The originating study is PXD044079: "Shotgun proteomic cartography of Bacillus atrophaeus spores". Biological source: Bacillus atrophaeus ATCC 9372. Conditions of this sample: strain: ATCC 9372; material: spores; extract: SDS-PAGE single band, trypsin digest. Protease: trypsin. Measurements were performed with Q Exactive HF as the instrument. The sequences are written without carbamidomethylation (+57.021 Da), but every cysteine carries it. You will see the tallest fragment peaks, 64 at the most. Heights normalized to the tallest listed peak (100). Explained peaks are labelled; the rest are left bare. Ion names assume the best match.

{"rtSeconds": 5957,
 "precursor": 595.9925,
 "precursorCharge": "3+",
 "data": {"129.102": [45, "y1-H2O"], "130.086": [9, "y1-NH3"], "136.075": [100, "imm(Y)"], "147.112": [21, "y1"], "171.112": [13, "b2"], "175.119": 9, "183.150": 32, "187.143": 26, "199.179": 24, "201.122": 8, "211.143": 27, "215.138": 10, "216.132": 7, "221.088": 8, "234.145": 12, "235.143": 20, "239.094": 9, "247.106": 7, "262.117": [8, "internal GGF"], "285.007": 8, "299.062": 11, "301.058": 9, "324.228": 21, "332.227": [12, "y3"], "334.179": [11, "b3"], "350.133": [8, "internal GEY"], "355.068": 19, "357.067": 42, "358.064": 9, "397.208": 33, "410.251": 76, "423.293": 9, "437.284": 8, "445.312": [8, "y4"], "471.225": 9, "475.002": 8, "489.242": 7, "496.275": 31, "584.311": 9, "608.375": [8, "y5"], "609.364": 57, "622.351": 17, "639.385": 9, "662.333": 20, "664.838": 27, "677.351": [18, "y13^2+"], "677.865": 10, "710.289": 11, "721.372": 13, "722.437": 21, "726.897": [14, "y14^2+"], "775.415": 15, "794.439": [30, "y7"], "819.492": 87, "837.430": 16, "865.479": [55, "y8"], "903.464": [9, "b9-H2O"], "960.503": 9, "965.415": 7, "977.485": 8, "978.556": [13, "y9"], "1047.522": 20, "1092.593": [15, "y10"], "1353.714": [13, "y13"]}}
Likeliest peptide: IGYVGGFNIAGEYLGKK
Estimated confidence: 99%
Other possibilities: none found
Modified residues: none
Chemical formula: C84H128N20O23
Intensity explained: 32%
Backbone bonds with an ion: 11 of 16
Protein match: Cardiolipin synthase (BATR1942_16555, A0ABM5M1Y3)
Position in protein: 156-172
Order not shown by the fragments: I1-G2, G5-F7, G11-E12, G15-K16